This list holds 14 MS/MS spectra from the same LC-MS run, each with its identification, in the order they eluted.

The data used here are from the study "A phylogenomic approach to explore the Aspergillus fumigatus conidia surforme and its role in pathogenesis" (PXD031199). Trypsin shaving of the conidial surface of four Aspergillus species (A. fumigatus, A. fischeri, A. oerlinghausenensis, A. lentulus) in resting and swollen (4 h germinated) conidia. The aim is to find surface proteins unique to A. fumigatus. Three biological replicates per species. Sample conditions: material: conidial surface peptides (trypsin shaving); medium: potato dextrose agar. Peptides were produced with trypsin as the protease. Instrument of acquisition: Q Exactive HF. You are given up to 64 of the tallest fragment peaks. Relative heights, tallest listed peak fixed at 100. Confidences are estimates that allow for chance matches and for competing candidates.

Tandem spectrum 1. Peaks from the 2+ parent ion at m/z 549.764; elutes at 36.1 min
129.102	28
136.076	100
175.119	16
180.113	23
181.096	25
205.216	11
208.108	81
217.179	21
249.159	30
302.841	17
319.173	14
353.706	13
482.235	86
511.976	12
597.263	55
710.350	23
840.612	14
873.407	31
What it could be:
1. QPYIDYGSR	0.99
Peak annotations: immonium Y = 136.08, y4 = 482.24, b2-H2O = 208.11, y5 = 597.26, y7 = 873.41, y6 = 710.35, y1 = 175.12, y3 = 319.17

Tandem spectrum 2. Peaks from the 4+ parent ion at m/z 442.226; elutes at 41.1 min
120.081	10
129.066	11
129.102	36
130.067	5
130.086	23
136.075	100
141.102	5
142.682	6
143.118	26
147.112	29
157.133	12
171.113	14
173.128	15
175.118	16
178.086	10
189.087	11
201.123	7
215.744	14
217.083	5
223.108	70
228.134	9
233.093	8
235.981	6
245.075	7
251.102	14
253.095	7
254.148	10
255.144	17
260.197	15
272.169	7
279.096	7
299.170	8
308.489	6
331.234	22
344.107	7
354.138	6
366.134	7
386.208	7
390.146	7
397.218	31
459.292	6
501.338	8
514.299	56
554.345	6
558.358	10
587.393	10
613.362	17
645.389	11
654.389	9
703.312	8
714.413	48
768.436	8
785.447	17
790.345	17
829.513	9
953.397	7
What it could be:
1. YSEALHHDPASGGIALK	0.99
Peak annotations: immonium Y = 136.08, a2 = 223.11, y1-H2O = 129.10, y1 = 147.11, y1-NH3 = 130.09, y3 = 331.23, y2 = 260.20, b2 = 251.10, y7 = 645.39, y6 = 558.36, int. GGI = 228.13, b2-H2O = 233.09, y5 = 501.34, int. GGIA = 299.17

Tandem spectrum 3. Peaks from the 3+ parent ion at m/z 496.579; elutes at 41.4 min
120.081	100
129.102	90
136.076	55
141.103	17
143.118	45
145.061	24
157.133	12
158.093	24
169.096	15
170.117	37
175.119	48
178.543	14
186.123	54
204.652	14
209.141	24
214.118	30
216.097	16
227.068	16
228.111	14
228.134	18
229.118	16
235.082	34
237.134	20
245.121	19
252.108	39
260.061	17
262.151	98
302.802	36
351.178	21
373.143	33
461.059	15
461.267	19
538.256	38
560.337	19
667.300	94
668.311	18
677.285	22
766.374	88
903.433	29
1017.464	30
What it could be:
1. SGINVNHVEFESR	0.99
Peak annotations: immonium F = 120.08, y2 = 262.15, y5 = 667.30, y6 = 766.37, int. NV-CO = 186.12, y1 = 175.12, int. NH = 252.11, y4 = 538.26, y8 = 1017.46, int. NV = 214.12, y7 = 903.43, y1-NH3 = 158.09, int. HV-CO = 209.14, b2 = 145.06, int. VNH = 351.18, int. HV = 237.13, y2-NH3 = 245.12, int. IN = 228.13, int. VE = 229.12

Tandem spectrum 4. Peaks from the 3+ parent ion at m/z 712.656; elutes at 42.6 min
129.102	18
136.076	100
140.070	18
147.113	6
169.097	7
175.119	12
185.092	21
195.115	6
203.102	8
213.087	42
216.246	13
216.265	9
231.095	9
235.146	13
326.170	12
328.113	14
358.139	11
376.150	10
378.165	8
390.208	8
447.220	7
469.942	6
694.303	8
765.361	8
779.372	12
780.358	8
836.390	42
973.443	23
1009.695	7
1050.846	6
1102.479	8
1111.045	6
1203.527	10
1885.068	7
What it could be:
1. ETYVDPDLTEHGPYEQSR	0.90
Peak annotations: immonium Y = 136.08, y7 = 836.39, b2-H2O = 213.09, y8 = 973.44, int. DPD = 328.11, y6 = 779.37, y1 = 175.12, int. PDL = 326.17, b3-H2O = 376.15, y10 = 1203.53, b2 = 231.10, int. YVD = 378.17, a2 = 203.10, y3 = 390.21, y9 = 1102.48

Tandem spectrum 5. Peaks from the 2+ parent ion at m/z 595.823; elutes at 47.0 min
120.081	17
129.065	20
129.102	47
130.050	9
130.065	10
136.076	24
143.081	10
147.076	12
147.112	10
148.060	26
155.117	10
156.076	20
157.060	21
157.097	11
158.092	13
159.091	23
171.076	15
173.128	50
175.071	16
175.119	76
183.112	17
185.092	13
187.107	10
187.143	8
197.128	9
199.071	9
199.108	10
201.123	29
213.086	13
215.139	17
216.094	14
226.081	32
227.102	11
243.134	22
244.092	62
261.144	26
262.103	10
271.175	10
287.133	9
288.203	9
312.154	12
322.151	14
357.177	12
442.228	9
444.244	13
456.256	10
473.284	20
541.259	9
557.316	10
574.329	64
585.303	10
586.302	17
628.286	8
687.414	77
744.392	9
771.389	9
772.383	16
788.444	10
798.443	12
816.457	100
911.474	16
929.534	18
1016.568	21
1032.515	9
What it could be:
1. SSSLELTNALR	0.99
Peak annotations: y7 = 816.46, y6 = 687.41, y1 = 175.12, y5 = 574.33, b3-H2O = 244.09, int. SL-CO = 173.13, int. SL = 201.12, int. LE = 243.13, b2-H2O = 157.06, y9 = 1016.57, y4 = 473.28, y8 = 929.53, int. SL-H2O = 183.11, int. LT = 215.14, b2 = 175.07, y1-NH3 = 158.09, y7-H2O = 798.44, a2 = 147.08, b4-H2O = 357.18, y4-NH3 = 456.26, b3 = 262.10, y2-NH3 = 271.18, y2 = 288.20, int. LT-H2O = 197.13, int. TNA = 287.13, int. LT-CO = 187.14

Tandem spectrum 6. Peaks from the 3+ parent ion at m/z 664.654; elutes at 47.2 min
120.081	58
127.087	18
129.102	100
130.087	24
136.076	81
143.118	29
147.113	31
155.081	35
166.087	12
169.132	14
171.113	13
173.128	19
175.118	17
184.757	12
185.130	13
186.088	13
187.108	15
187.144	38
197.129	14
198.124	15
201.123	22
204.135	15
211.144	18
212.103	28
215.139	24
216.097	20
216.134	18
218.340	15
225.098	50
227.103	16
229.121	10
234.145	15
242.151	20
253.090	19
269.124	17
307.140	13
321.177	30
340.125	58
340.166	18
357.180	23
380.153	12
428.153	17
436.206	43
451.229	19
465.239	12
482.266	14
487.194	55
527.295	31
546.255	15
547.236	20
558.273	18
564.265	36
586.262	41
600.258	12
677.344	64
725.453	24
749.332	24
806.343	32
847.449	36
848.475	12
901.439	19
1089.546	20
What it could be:
1. SHDFVYGPGGQGILQDSSK	0.99
Peak annotations: y1-H2O = 129.10, immonium Y = 136.08, y6 = 677.34, immonium F = 120.08, b3 = 340.13, b4 = 487.19, b2 = 225.10, y4 = 436.21, b5 = 586.26, y5 = 564.27, y8 = 847.45, int. GP = 155.08, b7 = 806.34, y1 = 147.11, y3 = 321.18, int. GI-CO = 143.12, int. GPG = 212.10, y1-NH3 = 130.09, b6 = 749.33, int. LQD = 357.18, y5-NH3 = 547.24, y11 = 1089.55, int. LQ = 242.15, y2-H2O = 216.13, int. GP-CO = 127.09, int. GPGG = 269.12, y2 = 234.15, y5-H2O = 546.26, int. GI = 171.11, int. GQ = 186.09

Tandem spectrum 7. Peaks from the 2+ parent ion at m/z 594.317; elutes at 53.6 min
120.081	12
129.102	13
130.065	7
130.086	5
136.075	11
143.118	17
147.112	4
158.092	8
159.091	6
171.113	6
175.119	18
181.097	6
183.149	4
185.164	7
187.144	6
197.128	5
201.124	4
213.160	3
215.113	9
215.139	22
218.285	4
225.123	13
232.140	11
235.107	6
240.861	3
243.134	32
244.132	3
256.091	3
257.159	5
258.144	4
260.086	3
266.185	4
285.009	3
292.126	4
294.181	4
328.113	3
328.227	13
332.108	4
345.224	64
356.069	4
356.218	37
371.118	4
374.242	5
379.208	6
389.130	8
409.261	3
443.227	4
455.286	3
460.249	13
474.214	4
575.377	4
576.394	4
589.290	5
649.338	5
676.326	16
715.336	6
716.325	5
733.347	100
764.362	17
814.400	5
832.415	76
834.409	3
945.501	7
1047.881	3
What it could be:
1. [Formyl]-TLIVGSEDLGR	0.90
Peak annotations: y7 = 733.35, y8 = 832.42, y3 = 345.22, b3 = 356.22, b2 = 243.13, a2 = 215.14, y1 = 175.12, int. LG-CO = 143.12, y6 = 676.33, a3 = 328.23, b2-H2O = 225.12, y4 = 460.25, y2 = 232.14, y2-NH3 = 215.11, y1-NH3 = 158.09, int. GSED = 389.13, int. IV-CO = 185.16, y9 = 945.50, y7-H2O = 715.34, int. LG = 171.11, y8-H2O = 814.40, y5 = 589.29, y7-NH3 = 716.33, int. SED = 332.11, y4-NH3 = 443.23, int. IV = 213.16, b4 = 455.29

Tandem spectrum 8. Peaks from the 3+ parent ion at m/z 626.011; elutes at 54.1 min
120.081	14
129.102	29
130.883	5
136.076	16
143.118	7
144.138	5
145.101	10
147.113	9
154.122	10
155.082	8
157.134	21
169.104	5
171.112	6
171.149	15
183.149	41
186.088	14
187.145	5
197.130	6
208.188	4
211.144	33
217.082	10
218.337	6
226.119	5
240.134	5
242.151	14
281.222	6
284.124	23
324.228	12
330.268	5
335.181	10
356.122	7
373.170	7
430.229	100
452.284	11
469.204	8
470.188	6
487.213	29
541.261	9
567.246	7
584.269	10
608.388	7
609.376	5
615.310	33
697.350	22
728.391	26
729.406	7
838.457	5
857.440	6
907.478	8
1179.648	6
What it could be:
1. DEKNPIPLLQIGQPGEK	0.99
Peak annotations: y4 = 430.23, int. PI-CO = 183.15, int. PI = 211.14, y6 = 615.31, y1-H2O = 129.10, b4 = 487.21, y7 = 728.39, b5-NH3^2+ = 284.12, b6 = 697.35, int. GQ = 186.09, int. LQ = 242.15, int. IPL = 324.23, int. PLLQ = 452.28, a2 = 217.08, b5 = 584.27, y1 = 147.11, y5-NH3 = 541.26, int. PG = 155.08, b8 = 907.48, b4-H2O = 469.20, int. IG-CO = 143.12, b3 = 373.17, b5-NH3 = 567.25, int. IG = 171.11, b4-NH3 = 470.19, int. QP = 226.12

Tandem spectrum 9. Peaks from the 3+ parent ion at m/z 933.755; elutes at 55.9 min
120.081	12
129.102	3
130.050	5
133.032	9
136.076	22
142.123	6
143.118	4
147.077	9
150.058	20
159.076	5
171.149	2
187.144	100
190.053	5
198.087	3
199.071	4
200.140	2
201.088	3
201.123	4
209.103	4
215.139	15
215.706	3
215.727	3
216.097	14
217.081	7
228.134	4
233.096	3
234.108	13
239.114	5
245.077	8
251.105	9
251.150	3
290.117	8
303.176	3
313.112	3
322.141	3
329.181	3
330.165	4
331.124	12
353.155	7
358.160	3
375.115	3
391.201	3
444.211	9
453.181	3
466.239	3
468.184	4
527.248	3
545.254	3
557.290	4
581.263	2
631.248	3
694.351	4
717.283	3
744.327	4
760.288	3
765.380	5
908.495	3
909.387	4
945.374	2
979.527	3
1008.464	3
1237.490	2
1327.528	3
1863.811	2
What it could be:
1. TINTDIIHAGEGYAEYDTHNLYGTM	0.90
Peak annotations: a2 = 187.14, immonium Y = 136.08, y1 = 150.06, b2 = 215.14, int. NT = 216.10, int. NTD = 331.12, int. INTD = 444.21, y2 = 251.11, y3-H2O = 290.12, int. TD = 217.08, int. THN = 353.16, int. GT = 159.08, int. TH = 239.11, int. TD-H2O = 199.07, int. IN = 228.13, int. HA = 209.10, int. DTHN = 468.18, int. TDI = 330.17, int. THNL = 466.24, b5 = 545.25, int. YGT = 322.14, y4-H2O = 453.18, b8 = 908.50, b3 = 329.18, int. NTD-H2O = 313.11, int. IH = 251.15, y2-H2O = 233.10, b5-H2O = 527.25, b9 = 979.53, int. AE = 201.09, int. NT-H2O = 198.09, b17 = 1863.81, int. IN-CO = 200.14

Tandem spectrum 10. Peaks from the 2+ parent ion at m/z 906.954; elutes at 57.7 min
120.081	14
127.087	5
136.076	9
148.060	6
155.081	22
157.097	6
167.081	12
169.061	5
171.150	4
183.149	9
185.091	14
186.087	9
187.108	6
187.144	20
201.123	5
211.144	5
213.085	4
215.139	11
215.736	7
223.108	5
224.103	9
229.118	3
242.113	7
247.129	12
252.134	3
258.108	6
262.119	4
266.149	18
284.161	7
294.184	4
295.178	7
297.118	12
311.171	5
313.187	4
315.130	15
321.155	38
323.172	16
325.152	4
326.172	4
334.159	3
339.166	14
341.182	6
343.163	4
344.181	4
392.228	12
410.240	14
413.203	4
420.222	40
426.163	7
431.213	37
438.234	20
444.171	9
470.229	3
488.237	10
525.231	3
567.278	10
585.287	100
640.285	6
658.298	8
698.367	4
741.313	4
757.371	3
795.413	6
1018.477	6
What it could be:
1. TIEGQEVNFPLPGPSVE	0.99
Peak annotations: y6 = 585.29, y4 = 431.21, int. PGPSV = 438.23, a2 = 187.14, int. PSV-H2O = 266.15, int. EGQ = 315.13, int. PGPS = 339.17, immonium F = 120.08, y2 = 247.13, int. EGQ-H2O = 297.12, b2 = 215.14, y5 = 488.24, y6-H2O = 567.28, int. GPS-H2O = 224.10, int. EGQE = 444.17, b6 = 658.30, int. PSV = 284.16, int. GPS = 242.11, y1 = 148.06, int. GPSV = 341.18, b6-H2O = 640.29, y8 = 795.41, b9 = 1018.48, b3 = 344.18, int. EVN = 343.16, int. EVN-H2O = 325.15, y7 = 698.37, y4-H2O = 413.20, b3-H2O = 326.17, int. PGP = 252.13, y2-H2O = 229.12, y3 = 334.16, y5-H2O = 470.23, b7 = 757.37

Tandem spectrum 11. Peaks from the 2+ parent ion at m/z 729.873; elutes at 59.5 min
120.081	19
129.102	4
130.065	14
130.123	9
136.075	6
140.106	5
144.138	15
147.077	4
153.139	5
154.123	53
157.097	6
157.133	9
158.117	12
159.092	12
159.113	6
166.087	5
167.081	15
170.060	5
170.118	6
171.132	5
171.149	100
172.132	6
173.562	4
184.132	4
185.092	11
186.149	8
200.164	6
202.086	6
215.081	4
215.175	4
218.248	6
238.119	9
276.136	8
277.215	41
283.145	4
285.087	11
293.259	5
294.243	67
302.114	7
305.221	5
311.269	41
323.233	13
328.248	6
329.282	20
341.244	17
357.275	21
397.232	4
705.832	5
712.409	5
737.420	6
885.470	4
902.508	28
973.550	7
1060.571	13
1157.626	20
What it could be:
1. WDPSAPERILQF	0.85
Peak annotations: y7 = 902.51, y10 = 1157.63, immonium F = 120.08, y9 = 1060.57, immonium W = 159.09, y2-H2O = 276.14, b2 = 302.11, y8 = 973.55, y1 = 166.09, y7-NH3 = 885.47

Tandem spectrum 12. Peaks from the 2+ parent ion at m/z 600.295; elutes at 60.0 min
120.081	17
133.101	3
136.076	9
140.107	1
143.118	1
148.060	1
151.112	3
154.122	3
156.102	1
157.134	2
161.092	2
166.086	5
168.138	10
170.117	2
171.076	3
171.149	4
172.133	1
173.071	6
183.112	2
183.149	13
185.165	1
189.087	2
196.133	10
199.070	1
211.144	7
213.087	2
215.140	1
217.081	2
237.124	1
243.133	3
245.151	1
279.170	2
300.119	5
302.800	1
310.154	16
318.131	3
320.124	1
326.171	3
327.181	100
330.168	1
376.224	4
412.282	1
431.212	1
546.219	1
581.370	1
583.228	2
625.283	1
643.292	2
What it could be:
1. TSEIETYPLF	0.85
Peak annotations: immonium F = 120.08, immonium Y = 136.08, y1 = 166.09, b3-H2O = 300.12, y3 = 376.22, b3 = 318.13, b2-H2O = 171.08, y2 = 279.17, b6-H2O = 643.29, b2 = 189.09, a2 = 161.09, b4 = 431.21, int. SEI = 330.17

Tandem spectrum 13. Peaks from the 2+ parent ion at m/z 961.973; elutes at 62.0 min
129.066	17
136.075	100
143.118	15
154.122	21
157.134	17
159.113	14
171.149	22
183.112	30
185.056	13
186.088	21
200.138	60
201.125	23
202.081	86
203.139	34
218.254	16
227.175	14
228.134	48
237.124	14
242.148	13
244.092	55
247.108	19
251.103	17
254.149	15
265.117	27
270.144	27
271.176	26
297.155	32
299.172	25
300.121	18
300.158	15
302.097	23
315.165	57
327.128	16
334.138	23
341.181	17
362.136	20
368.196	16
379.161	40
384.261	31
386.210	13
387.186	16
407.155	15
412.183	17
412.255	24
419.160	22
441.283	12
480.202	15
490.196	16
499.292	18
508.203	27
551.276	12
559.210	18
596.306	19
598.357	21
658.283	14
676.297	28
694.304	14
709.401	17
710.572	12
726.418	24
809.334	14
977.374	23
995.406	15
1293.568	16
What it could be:
1. AGDYTSVDEGIGAGLLSNLA	0.90
Peak annotations: immonium Y = 136.08, int. LSN = 315.17, b3 = 244.09, int. GIG = 228.13, a4 = 379.16, y2 = 203.14, int. LSN-H2O = 297.16, b7-H2O = 676.30, b5 = 508.20, y3-H2O = 299.17, b10-H2O = 977.37, int. DEG = 302.10, int. GAG = 186.09, y5-H2O = 499.29, b2 = 129.07, y4-NH3 = 387.19, b14 = 1293.57, b5-H2O = 490.20, y3-NH3 = 300.16, b4 = 407.16, b10 = 995.41, b8 = 809.33, b7 = 694.30, int. IGA = 242.15, y4-H2O = 386.21

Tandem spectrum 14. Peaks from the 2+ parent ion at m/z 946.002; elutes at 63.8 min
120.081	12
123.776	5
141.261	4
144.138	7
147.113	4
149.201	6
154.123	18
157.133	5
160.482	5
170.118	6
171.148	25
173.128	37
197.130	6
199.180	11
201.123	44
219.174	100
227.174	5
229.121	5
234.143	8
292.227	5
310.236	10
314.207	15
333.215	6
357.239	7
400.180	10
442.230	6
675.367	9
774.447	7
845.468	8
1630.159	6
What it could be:
1. SIILDGFNWAVNDIVSK	0.99
Peak annotations: b2 = 201.12, a2 = 173.13, b3 = 314.21, immonium F = 120.08, int. AVND = 400.18, y6 = 675.37, y8 = 845.47, y2 = 234.14, y7 = 774.45, y3 = 333.22, int. VNDI = 442.23, y1 = 147.11